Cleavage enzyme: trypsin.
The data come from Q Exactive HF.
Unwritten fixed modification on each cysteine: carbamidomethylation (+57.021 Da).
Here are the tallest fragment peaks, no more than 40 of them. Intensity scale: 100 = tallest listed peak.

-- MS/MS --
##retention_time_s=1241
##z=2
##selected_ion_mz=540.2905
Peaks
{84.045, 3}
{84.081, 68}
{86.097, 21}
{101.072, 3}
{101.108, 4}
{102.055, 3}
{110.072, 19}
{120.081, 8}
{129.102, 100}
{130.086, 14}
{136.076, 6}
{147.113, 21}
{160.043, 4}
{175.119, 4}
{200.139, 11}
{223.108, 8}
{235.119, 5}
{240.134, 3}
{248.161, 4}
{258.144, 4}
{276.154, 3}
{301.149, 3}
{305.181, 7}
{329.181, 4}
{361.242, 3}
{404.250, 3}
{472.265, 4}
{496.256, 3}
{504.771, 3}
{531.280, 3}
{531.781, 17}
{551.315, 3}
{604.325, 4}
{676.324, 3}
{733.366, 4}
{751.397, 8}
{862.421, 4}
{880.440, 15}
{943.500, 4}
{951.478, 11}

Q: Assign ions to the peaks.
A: 147.113 = y1 +K | 248.161 = y2 +T | 305.181 = y3 +G | 404.250 = y4 +V | 551.315 = y5 +F | 951.478 = y9 | 301.149 = b3 +KGD | 676.324 = b6 +EVF | 129.102 = y1-18 | 130.086 = y1-17 | 101.108 = a1 | 531.280 = precursor-18^2 | 531.781 = precursor-17^2 | 240.134 = int VGT-18 | 258.144 = int VGT | 84.045 = immonium E-18 | 84.081 = immonium K-17 | 102.055 = immonium E | 120.081 = immonium F

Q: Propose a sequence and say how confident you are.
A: KGDEVFVGTK
Probability: 0.99

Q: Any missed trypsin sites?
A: 1: after K1.

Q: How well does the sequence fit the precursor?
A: Expected m/z 540.2902; deviation +0.5 ppm.